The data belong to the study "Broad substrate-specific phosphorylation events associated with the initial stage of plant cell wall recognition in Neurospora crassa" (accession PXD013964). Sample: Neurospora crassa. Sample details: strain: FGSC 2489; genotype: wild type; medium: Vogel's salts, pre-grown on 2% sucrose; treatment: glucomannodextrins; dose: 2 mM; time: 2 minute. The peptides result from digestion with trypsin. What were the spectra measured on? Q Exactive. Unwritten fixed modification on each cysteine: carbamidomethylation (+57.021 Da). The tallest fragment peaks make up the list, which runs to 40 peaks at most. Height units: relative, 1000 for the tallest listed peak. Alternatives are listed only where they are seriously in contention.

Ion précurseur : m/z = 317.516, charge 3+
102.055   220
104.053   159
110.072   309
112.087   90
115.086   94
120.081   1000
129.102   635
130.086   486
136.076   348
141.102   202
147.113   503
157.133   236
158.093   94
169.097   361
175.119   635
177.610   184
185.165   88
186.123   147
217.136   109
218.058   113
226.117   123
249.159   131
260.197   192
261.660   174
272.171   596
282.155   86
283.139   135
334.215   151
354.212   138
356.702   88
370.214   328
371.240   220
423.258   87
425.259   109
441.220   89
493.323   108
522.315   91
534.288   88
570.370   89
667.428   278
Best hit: KNGVEYIK
Probability: 90%
Next best: none close
Modified residues: none
Explained intensity: 38%
From protein: Dihydrolipoyl dehydrogenase (NCU02407, Q7S477)
Location: 141-148
Protein's organism: Neurospora crassa
Peak assignments:
y1-H2O: 129.10
a3: 272.17
y1: 147.11
y1-NH3: 130.09
Imm-Y: 136.08
Imm-E: 102.06
y2: 260.20
b3-NH3: 283.14
b2-NH3: 226.12
y4-H2O: 534.29
y3: 423.26
b3-H2O: 282.16